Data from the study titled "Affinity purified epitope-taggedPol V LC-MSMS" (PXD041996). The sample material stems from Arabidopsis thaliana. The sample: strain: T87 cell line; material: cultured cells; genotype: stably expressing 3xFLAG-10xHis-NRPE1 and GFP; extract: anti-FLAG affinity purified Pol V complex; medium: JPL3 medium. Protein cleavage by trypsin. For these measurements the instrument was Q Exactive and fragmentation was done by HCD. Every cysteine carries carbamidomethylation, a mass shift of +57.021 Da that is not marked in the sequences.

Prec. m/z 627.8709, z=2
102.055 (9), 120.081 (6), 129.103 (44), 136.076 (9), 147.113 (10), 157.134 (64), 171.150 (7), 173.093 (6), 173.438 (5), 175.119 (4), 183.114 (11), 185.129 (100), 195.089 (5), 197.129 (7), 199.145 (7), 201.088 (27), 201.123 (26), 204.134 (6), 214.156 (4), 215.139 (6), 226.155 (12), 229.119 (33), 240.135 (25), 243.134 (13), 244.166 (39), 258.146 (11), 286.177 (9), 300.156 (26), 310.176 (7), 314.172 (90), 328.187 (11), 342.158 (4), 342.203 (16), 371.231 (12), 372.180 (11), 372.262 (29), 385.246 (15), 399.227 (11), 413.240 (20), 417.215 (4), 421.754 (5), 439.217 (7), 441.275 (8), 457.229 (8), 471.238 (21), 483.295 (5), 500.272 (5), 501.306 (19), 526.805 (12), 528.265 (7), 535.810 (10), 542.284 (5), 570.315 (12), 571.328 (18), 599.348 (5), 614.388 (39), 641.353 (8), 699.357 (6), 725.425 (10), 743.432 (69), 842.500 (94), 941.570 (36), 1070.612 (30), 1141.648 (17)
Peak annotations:
y1	147.113
y2	244.166
y3	372.262
y4	501.306
y5	614.388
y6	743.432
y7	842.500
y7++	421.754
y8	941.570
y9	1070.612
y9++	535.810
y10	1141.648
y10++	571.328
b2	185.129
b3	314.172
b4	413.240
b6	641.353
y1-H2O	129.103
y2-H2O	226.155
y4-H2O	483.295
y6-H2O	725.425
y9-H2O++	526.805
a2	157.134
a3	286.177
a4	385.246
VV-CO internal	171.150
AE-CO internal	173.093
VV internal	199.145
AE internal	201.088
EV-CO internal	201.123
EL-CO internal	215.139
EV internal	229.119
EK-H2O internal	240.135
EL internal	243.134
EK internal	258.146
AEV internal	300.156
EVV-H2O internal	310.176
EVV internal	328.187
VEL internal	342.203
LEK internal	371.231
ELE internal	372.180
AEVV internal	399.227
VVEL internal	441.275
EVVE internal	457.229
ELEK internal	500.272
imm. E	102.055
Possible identities:
- IAEVVELEKPK [99%]
Modified residues: none
Formula: C57H99N13O18
Theoretical neutral mass: 1253.7231 Da
Precursor error: +3.3 ppm
Measured neutral mass: 1253.727 Da